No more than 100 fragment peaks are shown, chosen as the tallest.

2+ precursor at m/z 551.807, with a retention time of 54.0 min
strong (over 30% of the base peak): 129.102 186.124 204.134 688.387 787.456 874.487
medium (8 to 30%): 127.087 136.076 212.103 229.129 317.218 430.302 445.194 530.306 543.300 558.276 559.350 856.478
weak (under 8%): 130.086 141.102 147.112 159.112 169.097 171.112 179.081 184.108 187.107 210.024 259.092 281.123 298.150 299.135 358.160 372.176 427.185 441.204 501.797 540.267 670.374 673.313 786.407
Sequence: [Carbamyl]-GKSVEEILGK (prob. 0.80); else GK[Carbamyl]SVEEILGK (prob. 0.05)
Same sequence; the site is what is uncertain.
Precursor neutral mass: 1101.599 Da
Labelled peaks, taking the likeliest candidate:
129.102	y1-H2O
874.487	y8
186.124	y2-H2O
204.134	y2
688.387	y6
787.456	y7
317.218	y3
212.103	b2-NH3
445.194	int(SVEE)
229.129	b2
430.302	y4
856.478	y8-H2O
559.350	y5
543.300	p-NH3^2
501.797	y9^2
259.092	int(EE)
298.150	b3-H2O
147.112	y1
187.107	y2-NH3
372.176	int(EEI)
358.160	int(VEE)
673.313	b6
670.374	y6-H2O
786.407	b7
130.086	y1-NH3
299.135	b3-NH3
171.112	int(LG)

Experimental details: The digest was prepared with trypsin. The experiment used Q Exactive Plus as its mass spectrometer.